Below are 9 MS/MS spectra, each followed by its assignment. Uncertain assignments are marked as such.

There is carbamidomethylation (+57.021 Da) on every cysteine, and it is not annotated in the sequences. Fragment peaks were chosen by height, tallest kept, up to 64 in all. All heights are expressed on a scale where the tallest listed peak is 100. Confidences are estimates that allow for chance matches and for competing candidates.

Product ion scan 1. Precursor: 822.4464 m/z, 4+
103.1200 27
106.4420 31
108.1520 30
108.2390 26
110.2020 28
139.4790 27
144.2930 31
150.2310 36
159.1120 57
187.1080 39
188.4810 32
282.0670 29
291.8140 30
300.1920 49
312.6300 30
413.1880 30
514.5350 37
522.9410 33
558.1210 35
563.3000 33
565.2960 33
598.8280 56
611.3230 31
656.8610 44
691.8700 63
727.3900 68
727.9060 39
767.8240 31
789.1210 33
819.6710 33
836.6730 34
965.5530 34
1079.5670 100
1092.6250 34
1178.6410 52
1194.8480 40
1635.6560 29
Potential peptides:
1. SVLVGRPAPDFTAAAVLGSGEIVDSFNLTAAIK (60%)
2. another sequence or form (40%)
Peak annotations:
1079.57,y10
1178.64,y11
187.11,b2
300.19,b3
691.87,b14^2
727.39,b15^2
159.11,a2

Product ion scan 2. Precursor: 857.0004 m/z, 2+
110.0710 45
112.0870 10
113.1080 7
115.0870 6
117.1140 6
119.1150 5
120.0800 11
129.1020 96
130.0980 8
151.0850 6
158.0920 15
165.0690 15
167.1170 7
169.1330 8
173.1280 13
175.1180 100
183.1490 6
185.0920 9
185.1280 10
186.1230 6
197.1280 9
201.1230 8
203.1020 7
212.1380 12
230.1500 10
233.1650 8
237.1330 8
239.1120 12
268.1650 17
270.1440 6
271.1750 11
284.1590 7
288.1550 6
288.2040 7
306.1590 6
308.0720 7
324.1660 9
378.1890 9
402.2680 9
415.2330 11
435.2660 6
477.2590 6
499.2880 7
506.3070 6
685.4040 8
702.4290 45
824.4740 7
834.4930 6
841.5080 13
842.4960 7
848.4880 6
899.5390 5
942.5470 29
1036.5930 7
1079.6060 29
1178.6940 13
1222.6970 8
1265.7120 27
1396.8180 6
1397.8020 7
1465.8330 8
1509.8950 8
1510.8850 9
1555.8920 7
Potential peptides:
1. KTTVSVHTRPVAFIR as its M+1 isotope (90%)
Monoisotopic mass: 1710.9893 Da
Share of listed intensity explained: 63%
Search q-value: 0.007
Peak annotations:
175.12,y1
288.20,y2
435.27,y3
506.31,y4
702.43,y6
230.15,b2
158.09,y1-17
271.18,y2-17
685.40,y6-17
841.51,y7-17
942.55,y8-17
1079.61,y9-17
1178.69,y10-17
1265.71,y11-17
1465.83,y13-17
212.14,b2-18
499.29,b5-18
169.13,internal-PV-28
173.13,internal-TV-28
185.09,internal-TT-18
197.13,internal-PV
201.12,internal-TV
203.10,internal-TT
237.13,internal-VH
239.11,internal-HT
268.17,internal-PVA
270.14,internal-TVS-18
288.16,internal-TVS
324.17,internal-SVH
415.23,internal-PVAF
110.07,imm. H
112.09,imm. R-17
120.08,imm. F

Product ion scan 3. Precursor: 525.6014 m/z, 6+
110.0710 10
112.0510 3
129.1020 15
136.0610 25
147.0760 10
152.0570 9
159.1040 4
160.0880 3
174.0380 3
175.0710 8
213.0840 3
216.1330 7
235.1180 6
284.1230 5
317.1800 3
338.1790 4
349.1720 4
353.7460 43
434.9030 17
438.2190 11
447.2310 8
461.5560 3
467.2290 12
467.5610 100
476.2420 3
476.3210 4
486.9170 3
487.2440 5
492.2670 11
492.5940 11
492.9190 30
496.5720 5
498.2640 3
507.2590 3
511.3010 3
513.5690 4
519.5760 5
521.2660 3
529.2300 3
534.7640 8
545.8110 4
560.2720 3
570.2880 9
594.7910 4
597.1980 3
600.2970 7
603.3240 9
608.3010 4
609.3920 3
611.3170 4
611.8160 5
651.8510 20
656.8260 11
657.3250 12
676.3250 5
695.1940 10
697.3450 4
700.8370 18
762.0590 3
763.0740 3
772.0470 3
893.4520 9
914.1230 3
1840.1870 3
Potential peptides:
1. SKTPADPHTAYRPASSPAPANHPVHAENAR as its M+1 isotope (90%)
Monoisotopic mass: 3146.5394 Da
Share of listed intensity explained: 17%
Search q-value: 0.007
Peak annotations:
560.27,y5
349.17,y6^2
893.45,y8
447.23,y8^2
608.30,y11^2
656.83,y12^2
438.22,y12^3
772.05,y22^3
216.13,b2
317.18,b3
600.30,b6
697.35,b7
110.07,imm. H
657.33,y12^2 isotope

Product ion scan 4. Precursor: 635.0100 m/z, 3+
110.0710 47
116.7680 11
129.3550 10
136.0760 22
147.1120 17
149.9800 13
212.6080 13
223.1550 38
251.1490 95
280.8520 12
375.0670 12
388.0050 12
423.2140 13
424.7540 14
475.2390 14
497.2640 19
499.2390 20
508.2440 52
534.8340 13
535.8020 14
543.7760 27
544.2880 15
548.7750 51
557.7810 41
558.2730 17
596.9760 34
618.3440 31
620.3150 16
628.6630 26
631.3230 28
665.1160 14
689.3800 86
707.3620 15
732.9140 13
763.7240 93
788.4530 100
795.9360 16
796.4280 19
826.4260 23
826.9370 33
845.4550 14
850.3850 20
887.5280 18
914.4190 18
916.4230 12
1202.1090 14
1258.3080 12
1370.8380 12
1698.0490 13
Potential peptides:
1. LHDKYQETVVAELTQK as its M+1 isotope (99%)
Monoisotopic mass: 1900.9894 Da
Share of listed intensity explained: 54%
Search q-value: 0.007
Peak annotations:
147.11,y1
618.34,y5
689.38,y6
788.45,y7
887.53,y8
826.43,y14^2
596.98,y15^3
251.15,b2
508.24,b8^2
557.78,b9^2
499.24,b8-18^2
548.78,b9-18^2
223.16,a2
628.66,parent-18^3
110.07,imm. H
136.08,imm. Y

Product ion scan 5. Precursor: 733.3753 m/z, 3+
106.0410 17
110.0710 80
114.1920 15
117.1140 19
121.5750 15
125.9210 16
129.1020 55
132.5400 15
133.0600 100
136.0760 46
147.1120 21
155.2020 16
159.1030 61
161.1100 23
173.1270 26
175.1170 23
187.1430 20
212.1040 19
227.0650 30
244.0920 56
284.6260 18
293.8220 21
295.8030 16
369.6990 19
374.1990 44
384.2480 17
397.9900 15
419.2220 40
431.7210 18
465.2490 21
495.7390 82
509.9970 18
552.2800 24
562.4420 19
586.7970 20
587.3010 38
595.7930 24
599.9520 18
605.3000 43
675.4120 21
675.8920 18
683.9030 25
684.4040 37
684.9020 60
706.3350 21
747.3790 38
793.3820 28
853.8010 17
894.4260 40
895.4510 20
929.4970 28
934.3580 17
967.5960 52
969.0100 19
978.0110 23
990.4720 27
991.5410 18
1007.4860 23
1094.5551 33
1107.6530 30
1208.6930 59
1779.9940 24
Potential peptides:
1. DQPHREVQLSLTSTWGSQK as its M+1 isotope (99%)
Monoisotopic mass: 2196.0923 Da
Share of listed intensity explained: 33%
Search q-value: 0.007
Peak annotations:
147.11,y1
419.22,y4
605.30,y5
793.38,y7
894.43,y8
244.09,b2
990.47,b8
495.74,b8^2
552.28,b9^2
595.79,b10^2
129.10,y1-18
227.07,b2-17
586.80,b10-18^2
110.07,imm. H
587.30,b10-18^2 isotope

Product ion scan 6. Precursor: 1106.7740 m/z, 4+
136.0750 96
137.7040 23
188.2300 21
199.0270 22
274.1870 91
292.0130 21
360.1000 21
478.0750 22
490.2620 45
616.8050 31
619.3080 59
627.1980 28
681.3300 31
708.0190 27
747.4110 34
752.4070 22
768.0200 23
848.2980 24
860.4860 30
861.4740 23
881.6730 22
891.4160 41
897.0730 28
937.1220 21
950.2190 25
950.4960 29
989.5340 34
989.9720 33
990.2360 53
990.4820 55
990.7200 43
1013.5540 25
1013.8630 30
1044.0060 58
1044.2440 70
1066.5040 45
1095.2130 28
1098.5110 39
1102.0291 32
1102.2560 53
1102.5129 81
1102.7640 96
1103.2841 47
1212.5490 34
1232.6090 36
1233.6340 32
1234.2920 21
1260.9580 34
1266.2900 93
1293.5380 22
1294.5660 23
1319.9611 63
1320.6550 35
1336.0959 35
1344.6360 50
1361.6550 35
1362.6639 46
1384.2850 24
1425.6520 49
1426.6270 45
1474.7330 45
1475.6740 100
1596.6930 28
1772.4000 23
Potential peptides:
1. YSSECPECEKDTELIRPQTVYTYVLENEELKESEVR as its M+1 isotope (70%)
2. YSSECPECEKDTELIRPQ[+0.9840]TVYTYVLENEELKESEVR (15%)
Peak annotations for the first candidate:
274.19,y2
490.26,y4
619.31,y5
747.41,y6
860.49,y7
989.53,y8
1232.61,y10
616.81,y10^2
1361.66,y11
681.33,y11^2
1474.73,y12
1266.29,y31^3
1362.66,y33^3
627.20,b5
1425.65,b23^2
1102.51,b27^3
1344.64,y11-17
1102.03,parent-18^4
1102.26,parent-17^4
136.08,imm. Y

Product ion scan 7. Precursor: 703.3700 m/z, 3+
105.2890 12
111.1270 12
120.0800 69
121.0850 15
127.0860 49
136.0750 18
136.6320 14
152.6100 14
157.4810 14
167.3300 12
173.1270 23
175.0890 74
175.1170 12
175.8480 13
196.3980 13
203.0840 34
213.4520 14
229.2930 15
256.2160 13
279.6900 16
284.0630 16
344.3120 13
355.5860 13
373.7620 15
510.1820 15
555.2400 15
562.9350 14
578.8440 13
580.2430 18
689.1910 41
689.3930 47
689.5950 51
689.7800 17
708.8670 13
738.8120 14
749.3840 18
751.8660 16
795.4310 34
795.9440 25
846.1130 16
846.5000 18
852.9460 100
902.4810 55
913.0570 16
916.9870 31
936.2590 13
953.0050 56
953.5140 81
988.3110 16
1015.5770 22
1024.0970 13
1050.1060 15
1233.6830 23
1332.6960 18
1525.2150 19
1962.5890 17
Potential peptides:
1. AMTVDWAVFAQSLTDKPVK as its M+1 isotope (90%)
Monoisotopic mass: 2106.0820 Da
Share of listed intensity explained: 40%
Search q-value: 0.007
Peak annotations:
1015.58,y9
1233.68,y11
795.43,y14^2
852.95,y15^2
902.48,y16^2
953.01,y17^2
203.08,b2
175.09,a2
120.08,imm. F
121.09,imm. F isotope
953.51,y17^2 isotope

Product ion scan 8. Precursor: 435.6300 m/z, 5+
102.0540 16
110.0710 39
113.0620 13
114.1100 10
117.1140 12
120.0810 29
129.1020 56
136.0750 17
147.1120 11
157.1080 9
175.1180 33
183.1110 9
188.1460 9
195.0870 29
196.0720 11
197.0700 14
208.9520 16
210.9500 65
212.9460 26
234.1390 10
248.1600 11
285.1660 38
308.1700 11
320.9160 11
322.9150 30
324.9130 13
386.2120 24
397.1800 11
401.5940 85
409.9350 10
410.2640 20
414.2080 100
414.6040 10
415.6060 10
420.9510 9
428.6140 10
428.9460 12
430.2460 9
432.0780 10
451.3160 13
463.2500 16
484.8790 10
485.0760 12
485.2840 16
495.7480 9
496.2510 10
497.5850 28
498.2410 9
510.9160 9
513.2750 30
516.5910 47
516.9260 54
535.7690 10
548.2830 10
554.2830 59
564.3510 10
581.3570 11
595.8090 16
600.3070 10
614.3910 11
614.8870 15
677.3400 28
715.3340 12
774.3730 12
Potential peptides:
1. RQEVLGHYSIFKDHSQTK as its M+1 isotope (99%)
Monoisotopic mass: 2172.1076 Da
Share of listed intensity explained: 56%
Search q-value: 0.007
Peak annotations:
147.11,y1
248.16,y2
463.25,y4
600.31,y5
715.33,y6
495.75,y8^2
595.81,y10^2
677.34,y11^2
497.59,y12^3
774.37,y13^2
516.59,y13^3
554.28,y14^3
285.17,b2
414.21,b3
513.28,b4
535.77,b9^2
129.10,y1-18
397.18,b3-17
496.25,b4-17
386.21,a3
485.28,a4
195.09,internal-GH
308.17,internal-LGH
102.05,imm. E
110.07,imm. H
120.08,imm. F
136.08,imm. Y
516.93,y13^3 isotope

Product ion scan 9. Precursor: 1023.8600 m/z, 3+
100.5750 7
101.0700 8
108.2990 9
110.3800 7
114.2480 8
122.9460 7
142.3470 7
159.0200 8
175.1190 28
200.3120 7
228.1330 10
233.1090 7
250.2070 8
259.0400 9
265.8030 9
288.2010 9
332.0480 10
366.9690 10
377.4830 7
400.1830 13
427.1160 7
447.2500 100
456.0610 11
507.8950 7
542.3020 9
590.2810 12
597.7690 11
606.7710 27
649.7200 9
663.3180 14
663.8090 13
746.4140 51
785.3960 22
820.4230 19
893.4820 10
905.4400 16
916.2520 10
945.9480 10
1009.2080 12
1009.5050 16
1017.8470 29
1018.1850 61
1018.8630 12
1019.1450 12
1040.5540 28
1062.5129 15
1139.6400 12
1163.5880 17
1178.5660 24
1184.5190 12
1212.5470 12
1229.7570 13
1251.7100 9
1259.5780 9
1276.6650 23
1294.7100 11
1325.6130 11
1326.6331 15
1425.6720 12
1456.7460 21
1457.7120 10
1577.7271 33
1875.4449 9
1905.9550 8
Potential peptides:
1. RSLFANMTQELGNDVVLTADAIYTNRR as its M+1 isotope (60%)
2. another sequence or form (40%)
Peak annotations:
175.12,y1
893.48,y7
447.25,y7^2
746.41,y13^2
1456.75,y26^2
820.42,b7
1178.57,b10
1577.73,b14
1062.51,y9-17
1163.59,y10-17
1276.67,y11-17
1017.85,parent-17^3
400.18,internal-LGND
101.07,imm. Q
1018.19,parent-17^3 isotope

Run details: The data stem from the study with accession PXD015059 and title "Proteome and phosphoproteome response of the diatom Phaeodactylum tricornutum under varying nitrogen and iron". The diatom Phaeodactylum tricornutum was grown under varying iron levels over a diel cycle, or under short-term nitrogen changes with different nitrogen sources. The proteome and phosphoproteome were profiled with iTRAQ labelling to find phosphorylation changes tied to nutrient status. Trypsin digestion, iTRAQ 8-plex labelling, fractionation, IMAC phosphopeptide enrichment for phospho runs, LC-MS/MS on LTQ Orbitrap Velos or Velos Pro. Recorded for this sample: organism: Phaeodactylum tricornutum; material: cells. The protein sample was treated with trypsin for digestion. Which instrument? LTQ Orbitrap Velos.